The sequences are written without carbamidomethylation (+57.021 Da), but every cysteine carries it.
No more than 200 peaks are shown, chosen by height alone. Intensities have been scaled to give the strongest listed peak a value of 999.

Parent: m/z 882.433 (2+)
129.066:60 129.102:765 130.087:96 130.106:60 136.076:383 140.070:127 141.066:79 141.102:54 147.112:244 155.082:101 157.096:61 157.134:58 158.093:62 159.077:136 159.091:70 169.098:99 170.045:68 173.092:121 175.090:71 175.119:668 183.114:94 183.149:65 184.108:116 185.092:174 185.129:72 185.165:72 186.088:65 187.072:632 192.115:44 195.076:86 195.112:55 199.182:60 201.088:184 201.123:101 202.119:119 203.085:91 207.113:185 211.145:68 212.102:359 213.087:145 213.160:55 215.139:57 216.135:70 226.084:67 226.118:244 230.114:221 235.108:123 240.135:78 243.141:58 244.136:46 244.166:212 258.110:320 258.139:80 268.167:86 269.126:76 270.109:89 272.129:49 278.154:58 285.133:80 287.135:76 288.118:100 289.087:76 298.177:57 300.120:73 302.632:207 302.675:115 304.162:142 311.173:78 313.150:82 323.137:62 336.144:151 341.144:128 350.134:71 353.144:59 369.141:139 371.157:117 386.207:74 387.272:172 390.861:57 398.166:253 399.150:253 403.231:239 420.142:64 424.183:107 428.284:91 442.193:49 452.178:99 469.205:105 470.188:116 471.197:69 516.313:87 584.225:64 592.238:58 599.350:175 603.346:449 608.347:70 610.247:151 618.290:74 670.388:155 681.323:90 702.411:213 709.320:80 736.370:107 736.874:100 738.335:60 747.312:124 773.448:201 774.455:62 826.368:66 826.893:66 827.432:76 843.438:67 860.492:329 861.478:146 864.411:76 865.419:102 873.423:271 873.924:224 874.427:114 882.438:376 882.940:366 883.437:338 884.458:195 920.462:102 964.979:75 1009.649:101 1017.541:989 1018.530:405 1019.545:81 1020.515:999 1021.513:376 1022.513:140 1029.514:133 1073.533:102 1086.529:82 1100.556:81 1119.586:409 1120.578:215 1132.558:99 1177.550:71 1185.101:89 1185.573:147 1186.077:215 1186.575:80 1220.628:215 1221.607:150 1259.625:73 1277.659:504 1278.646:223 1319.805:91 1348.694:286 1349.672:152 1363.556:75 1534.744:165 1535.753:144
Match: QTGEAGTVCSAVSIVER (99%)
Calculated monoisotopic mass: 1762.8520 Da; Matched intensity: 41%; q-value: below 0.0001; Protein: Succinate--CoA ligase [ADP-forming] subunit beta, mitochondrial (EmuJ_000519200, A0A068XZR5); Residues: 118-134; Measured neutral mass: 1762.851 Da
Fragment annotation:
1020.515,y9
175.119,y1
1277.659,y12
603.346,y5
1119.586,y10
1021.513,y9 M+1
882.438,prec²⁺
882.940,prec²⁺ M+1
212.102,b2-H2O
883.437,prec²⁺ M+2
860.492,y8
258.110,internal GEA
1348.694,y13
873.423,prec-H2O²⁺
398.166,b4-H2O
399.150,b4-NH3
403.231,y3
873.924,prec-H2O²⁺ M+1
230.114,b2
1220.628,y11
702.411,y6
773.448,y7
1534.744,y15
213.087,b2-NH3
1535.753,y15 M+1
304.162,y2
1022.513,y9 M+2
202.119,a2
470.188,b5-NH3
874.427,prec-H2O²⁺ M+2
469.205,b5-H2O
288.118,internal TGE
270.109,b3-NH3
516.313,y4
269.126,b3-H2O
287.135,b3
386.207,y3-NH3
1259.625,y12-H2O
158.093,y1-NH3
774.455,y7 M+1

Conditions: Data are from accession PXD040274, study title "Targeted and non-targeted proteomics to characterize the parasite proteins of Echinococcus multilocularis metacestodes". Sample source (organism): Echinococcus multilocularis. Sample details: material: metacestode vesicle tissue; method: nanoLC C18, Q Exactive, data-dependent label-free. Proteins were cut into peptides with trypsin. The peptide ions were fragmented by HCD.